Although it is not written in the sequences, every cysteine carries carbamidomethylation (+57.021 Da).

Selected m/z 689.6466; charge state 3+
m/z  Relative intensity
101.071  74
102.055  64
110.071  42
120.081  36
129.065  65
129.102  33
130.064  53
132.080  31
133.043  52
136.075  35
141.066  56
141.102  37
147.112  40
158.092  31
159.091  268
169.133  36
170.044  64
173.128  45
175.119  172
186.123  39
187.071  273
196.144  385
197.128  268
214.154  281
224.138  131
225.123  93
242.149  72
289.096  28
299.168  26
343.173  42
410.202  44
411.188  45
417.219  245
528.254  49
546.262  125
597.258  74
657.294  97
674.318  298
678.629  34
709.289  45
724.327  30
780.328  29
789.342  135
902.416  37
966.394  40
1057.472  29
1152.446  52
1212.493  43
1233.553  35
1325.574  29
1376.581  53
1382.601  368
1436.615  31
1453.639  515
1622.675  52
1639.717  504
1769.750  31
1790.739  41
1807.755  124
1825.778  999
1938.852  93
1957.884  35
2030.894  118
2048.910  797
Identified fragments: no ion series assigned
Interpretation: none found

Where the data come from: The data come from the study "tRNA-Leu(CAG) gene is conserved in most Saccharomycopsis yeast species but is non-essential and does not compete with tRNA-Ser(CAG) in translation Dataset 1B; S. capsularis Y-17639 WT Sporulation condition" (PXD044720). The sample material stems from Saccharomycopsis capsularis. Sample conditions: strain: Y-17639; genotype: wild type; material: cells; medium: YM agar; time: 24 days; condition: sporulation. The protease used was trypsin. The peptides were measured on Q Exactive. Processing: isotope clusters collapsed and converted to charge 1; other peaks left as measured.